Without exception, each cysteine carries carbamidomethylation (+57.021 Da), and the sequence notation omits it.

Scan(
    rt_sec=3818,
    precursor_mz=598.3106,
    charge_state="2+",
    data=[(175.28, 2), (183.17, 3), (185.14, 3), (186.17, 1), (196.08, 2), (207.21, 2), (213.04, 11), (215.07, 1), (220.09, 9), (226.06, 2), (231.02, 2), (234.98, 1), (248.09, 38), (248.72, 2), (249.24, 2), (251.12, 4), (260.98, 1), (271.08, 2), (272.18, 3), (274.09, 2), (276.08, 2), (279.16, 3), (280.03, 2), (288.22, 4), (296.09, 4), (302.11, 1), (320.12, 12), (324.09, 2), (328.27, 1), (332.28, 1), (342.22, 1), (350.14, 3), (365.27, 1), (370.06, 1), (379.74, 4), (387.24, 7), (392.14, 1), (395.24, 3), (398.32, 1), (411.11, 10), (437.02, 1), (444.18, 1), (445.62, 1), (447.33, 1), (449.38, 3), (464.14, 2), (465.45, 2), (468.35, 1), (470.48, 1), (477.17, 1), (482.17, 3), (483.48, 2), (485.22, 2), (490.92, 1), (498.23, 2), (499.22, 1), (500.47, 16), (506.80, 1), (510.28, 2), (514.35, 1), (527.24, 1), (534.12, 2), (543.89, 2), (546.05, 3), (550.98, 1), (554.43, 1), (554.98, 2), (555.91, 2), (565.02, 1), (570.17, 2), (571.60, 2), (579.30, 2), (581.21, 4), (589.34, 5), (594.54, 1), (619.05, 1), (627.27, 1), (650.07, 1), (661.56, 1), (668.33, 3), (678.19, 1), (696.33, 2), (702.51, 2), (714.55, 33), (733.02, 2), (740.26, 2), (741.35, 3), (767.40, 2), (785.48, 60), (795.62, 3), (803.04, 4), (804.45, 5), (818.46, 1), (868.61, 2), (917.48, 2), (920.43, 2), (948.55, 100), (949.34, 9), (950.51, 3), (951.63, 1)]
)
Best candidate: SCYADVIVLR
Assignment confidence: 99%
Formula: C52H86N14O16S | Precursor mass error: -0.0 ppm | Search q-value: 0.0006 | Protein match: Multifunctional protein CAD (Cad, B2RQC6) | Observed mass: 1194.607 Da | Specificity: one end was not made by the enzyme | Residues whose order the peaks leave open: S1-C2, D5-V6, L9-R10
Assigned peaks: a2 (220.09), b2 (248.09), y2 (288.22), y3 (387.24), b3 (411.11), b4 (482.17), y4 (500.47), b5-18 (579.30), p-18^2 (589.34), y6 (714.55), y7-18 (767.40), y7 (785.48), y8 (948.55)

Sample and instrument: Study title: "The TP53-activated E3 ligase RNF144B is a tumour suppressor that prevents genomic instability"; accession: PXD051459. The sample material stems from Mus musculus. Sample conditions: material: oncogene-expressing (E1A, HRas G12V) mouse embryonic fibroblasts; genotype: Rnf144b knockdown (shRNA); medium: DMEM with 10% FBS. Cleavage enzyme: trypsin. These are HCD spectra acquired on Orbitrap Eclipse. Low-resolution MS/MS; allow 0.5 m/z on fragment masses.